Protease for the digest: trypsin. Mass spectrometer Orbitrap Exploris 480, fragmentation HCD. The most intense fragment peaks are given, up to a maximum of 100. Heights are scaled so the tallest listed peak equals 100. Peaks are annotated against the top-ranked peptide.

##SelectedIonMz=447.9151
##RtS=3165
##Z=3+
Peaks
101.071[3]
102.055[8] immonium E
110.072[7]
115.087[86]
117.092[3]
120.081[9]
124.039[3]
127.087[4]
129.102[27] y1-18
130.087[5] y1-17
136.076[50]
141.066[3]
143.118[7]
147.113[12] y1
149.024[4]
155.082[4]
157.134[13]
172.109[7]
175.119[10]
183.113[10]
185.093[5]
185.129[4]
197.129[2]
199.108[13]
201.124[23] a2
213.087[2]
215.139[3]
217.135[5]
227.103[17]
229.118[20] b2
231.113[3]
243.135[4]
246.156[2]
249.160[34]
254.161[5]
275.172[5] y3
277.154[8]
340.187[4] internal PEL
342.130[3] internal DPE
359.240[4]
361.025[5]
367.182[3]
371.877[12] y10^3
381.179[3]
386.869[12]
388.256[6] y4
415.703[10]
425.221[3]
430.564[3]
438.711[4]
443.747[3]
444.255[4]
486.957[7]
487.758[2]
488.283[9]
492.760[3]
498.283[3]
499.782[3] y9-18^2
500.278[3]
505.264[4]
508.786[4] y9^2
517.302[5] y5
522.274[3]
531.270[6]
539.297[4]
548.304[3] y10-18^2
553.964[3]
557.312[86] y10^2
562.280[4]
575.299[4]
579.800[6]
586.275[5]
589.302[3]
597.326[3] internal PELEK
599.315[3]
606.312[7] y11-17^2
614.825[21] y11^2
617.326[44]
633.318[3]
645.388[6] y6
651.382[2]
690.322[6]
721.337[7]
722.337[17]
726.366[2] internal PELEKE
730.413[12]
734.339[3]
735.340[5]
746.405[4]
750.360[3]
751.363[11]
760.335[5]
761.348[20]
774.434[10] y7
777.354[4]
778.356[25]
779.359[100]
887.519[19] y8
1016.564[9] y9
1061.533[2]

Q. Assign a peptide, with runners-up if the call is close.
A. IDPELEKEIGAK
P(correct): 99%
Could also be: none